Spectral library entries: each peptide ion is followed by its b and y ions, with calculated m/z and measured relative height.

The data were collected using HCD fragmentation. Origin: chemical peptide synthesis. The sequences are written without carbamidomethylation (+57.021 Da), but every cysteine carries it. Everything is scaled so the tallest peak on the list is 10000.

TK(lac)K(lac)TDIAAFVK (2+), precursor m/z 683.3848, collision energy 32
147.113=3640 <y1>
246.181=2255 <y2>
268.166=86 <y5^2+>
302.171=9414 <b2>
359.685=105 <b5^2+>
393.250=2467 <y3>
451.745=894 <b7^2+>
464.287=1733 <y4>
502.287=4407 <b3>
532.803=728 <y9^2+>
535.324=2437 <y5>
603.335=1153 <b4>
610.332=3206 <b10^2+>
632.861=1484 <y10^2+>
648.408=1545 <y6>
718.362=986 <b5>
763.435=1427 <y7>
831.446=210 <b6>
864.483=6294 <y8>
902.483=275 <b7>
973.520=437 <b8>
1064.599=10000 <y9>
1120.589=327 <b9>
1219.657=231 <b10>
1264.715=96 <y10>

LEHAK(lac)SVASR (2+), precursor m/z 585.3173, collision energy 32
175.119=803 <y1>
243.134=340 <b2>
262.151=373 <y2>
333.188=596 <y3>
380.193=2313 <b3>
395.725=48 <y7^2+>
432.257=278 <y4>
451.230=459 <b4>
464.254=10000 <y8^2+>
498.261=71 <b9^2+>
519.289=2605 <y5>
528.775=1004 <y9^2+>
651.346=1172 <b5>
719.405=2988 <y6>
738.378=107 <b6>
790.442=4595 <y7>
908.484=191 <b8>
927.501=1935 <y8>
1056.543=289 <y9>

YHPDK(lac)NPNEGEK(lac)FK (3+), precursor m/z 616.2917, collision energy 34
147.113=3191 <y1>
294.181=2756 <y2>
301.130=10000 <b2>
357.166=313 <b5^2+>
414.188=691 <b6^2+>
494.297=3079 <y3>
510.753=2930 <y8^2+>
513.209=790 <b4>
623.340=1019 <y4>
680.361=6699 <y5>
713.325=3315 <b5>
809.404=4556 <y6>
827.368=5776 <b6>
923.447=3625 <y7>
1020.500=2751 <y8>

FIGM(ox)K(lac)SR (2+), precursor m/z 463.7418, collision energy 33
175.119=10000 <y1>
261.160=378 <b2>
262.151=621 <y2>
318.181=568 <b3>
462.267=588 <y3>
609.302=528 <y4>
666.324=6304 <y5>
779.408=596 <y6>

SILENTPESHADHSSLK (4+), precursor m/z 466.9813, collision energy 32
147.113=4949 <y1>
201.123=10000 <b2>
260.197=1273 <y2>
286.164=292 <y5^2+>
314.207=3547 <b3>
327.830=287 <y9^3+>
343.677=71 <y6^2+>
347.229=398 <y3>
379.196=1136 <y7^2+>
403.195=3037 <y11^3+>
434.261=471 <y4>
436.877=521 <y12^3+>
443.250=1874 <b4>
447.725=477 <y8^2+>
474.892=199 <y13^3+>
506.899=235 <b14^3+>
555.762=1131 <y10^2+>
557.293=366 <b5>
571.320=1260 <y5>
590.286=238 <b11^2+>
604.289=9102 <y11^2+>
654.813=1504 <y12^2+>
686.347=338 <y6>
711.834=2576 <y13^2+>
757.384=1425 <y7>
776.355=1727 <y14^2+>
832.897=119 <y15^2+>
894.443=1752 <y8>
981.475=345 <y9>
1207.570=494 <y11>
1422.661=84 <y13>

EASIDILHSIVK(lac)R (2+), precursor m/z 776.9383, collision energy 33
175.119=1885 <y1>
201.087=886 <b2>
288.119=1455 <b3>
375.235=815 <y2>
401.203=147 <b4>
406.243=1512 <y6^2+>
462.785=608 <y7^2+>
474.303=1180 <y3>
516.230=1982 <b5>
519.327=1013 <y8^2+>
576.840=1135 <y9^2+>
587.388=1365 <y4>
629.314=730 <b6>
633.382=908 <y10^2+>
674.420=5596 <y5>
676.898=1930 <y11^2+>
712.417=824 <y12^2+>
742.398=143 <b7>
811.478=10000 <y6>
879.457=649 <b8>
924.562=7480 <y7>
966.489=323 <b9>
1037.647=2496 <y8>
1079.573=223 <b10>
1152.674=5459 <y9>
1178.642=280 <b11>
1265.758=684 <y10>
1352.790=881 <y11>
1378.758=168 <b12>

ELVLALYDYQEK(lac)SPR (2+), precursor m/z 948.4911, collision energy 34
175.119=1361 <y1>
243.134=6113 <b2>
272.172=1595 <y2>
342.202=3435 <b3>
359.204=2355 <y3>
455.286=849 <b4>
526.324=1477 <b5>
559.320=1948 <y4>
639.408=364 <b6>
688.362=1063 <y5>
816.421=1049 <y6>
979.484=5625 <y7>
1094.511=4680 <y8>
1257.575=10000 <y9>
1370.659=6831 <y10>
1441.696=5684 <y11>
1554.780=2316 <y12>
1653.848=388 <y13>

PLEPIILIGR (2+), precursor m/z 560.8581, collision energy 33
175.119=688 <y1>
211.144=5640 <b2>
232.140=574 <y2>
340.187=2297 <b3>
345.224=375 <y3>
391.268=499 <y7^2+>
437.239=126 <b4>
458.309=1263 <y4>
571.393=1337 <y5>
684.477=502 <y6>
781.529=10000 <y7>
910.572=4033 <y8>
1023.656=1453 <y9>

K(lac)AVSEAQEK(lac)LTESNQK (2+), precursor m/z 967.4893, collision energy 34
147.113=1755 <y1>
272.160=8965 <b2>
275.171=731 <y2>
371.229=10000 <b3>
389.214=1702 <y3>
476.246=3823 <y4>
605.289=2494 <y5>
706.337=5093 <y6>
819.421=3037 <y7>
1019.537=2081 <y8>
1148.579=1812 <y9>
1228.642=861 <b10>
1347.675=3062 <y11>
1563.750=3530 <y13>
1662.818=1014 <y14>

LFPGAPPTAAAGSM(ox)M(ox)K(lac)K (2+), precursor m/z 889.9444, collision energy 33
147.113=684 <y1>
261.160=623 <b2>
347.229=521 <y2>
486.271=731 <b5>
494.264=206 <y3>
583.324=1260 <b6>
598.786=546 <y11^2+>
647.312=10000 <y12^2+>
682.831=204 <y13^2+>
759.868=2971 <y15^2+>
785.353=869 <y6>
856.390=725 <y7>
927.427=966 <y8>
998.465=555 <y9>
1099.512=366 <y10>
1196.565=1713 <y11>
1293.618=3833 <y12>
1421.676=296 <y14>
1518.729=241 <y15>

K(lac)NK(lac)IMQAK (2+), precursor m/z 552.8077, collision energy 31
147.113=7246 <y1>
218.150=5986 <y2>
315.166=5474 <b2>
346.208=3770 <y3>
395.728=254 <y6^2+>
444.236=536 <b6^2+>
452.750=955 <y7^2+>
477.249=10000 <y4>
515.282=7891 <b3>
590.333=6479 <y5>
628.366=1942 <b4>
759.407=1318 <b5>
790.449=6201 <y6>
887.466=1211 <b6>
904.492=6035 <y7>
958.503=417 <b7>

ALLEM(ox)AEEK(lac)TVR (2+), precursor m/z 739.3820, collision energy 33
175.119=3291 <y1>
185.128=6445 <b2>
274.187=769 <y2>
298.213=1984 <b3>
375.235=1963 <y3>
427.255=612 <b4>
526.258=601 <y8^2+>
574.291=347 <b5>
575.351=2319 <y4>
590.779=247 <y9^2+>
647.321=374 <y10^2+>
704.394=3950 <y5>
833.436=5327 <y6>
904.473=10000 <y7>
1051.509=5190 <y8>
1180.551=4146 <y9>
1293.635=1958 <y10>

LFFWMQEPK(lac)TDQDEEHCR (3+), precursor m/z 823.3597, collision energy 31
175.119=2076 <y1>
261.160=10000 <b2>
408.228=2078 <b3>
594.307=1302 <b4>
725.348=272 <b5>
982.449=266 <b7>
1030.925=197 <y15^2+>